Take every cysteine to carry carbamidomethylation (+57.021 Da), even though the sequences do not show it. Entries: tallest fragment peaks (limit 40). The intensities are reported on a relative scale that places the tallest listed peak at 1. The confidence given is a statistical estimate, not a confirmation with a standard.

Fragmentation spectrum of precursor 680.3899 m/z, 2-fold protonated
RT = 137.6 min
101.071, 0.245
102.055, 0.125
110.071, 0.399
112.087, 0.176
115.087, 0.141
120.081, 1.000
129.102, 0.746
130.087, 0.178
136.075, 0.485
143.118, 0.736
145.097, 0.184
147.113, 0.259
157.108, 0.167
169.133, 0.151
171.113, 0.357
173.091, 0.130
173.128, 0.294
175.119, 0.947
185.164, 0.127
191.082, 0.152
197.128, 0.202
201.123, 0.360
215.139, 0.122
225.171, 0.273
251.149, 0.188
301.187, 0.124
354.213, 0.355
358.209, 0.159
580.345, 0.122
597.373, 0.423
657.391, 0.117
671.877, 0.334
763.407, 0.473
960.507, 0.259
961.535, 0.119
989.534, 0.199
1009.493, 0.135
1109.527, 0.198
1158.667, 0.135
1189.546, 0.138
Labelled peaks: Imm-R-NH3 at 112.087; Imm-F at 120.081; y1-H2O at 157.108; y1 at 175.119; y3-NH3 at 354.213; b5-NH3 at 580.345; b5 at 597.373; prec-NH3^2 at 671.877; y7 at 763.407; b9 at 989.534
What it could be: {"RIVLDASFSPVR": "70%"}
Observed mass: 1358.765 Da

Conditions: Sample from Bordetella bronchiseptica. Conditions of this sample: material: cells; medium: Stainer-Scholte medium. Proteins were subjected to digestion with trypsin. The peptides were measured on Q Exactive.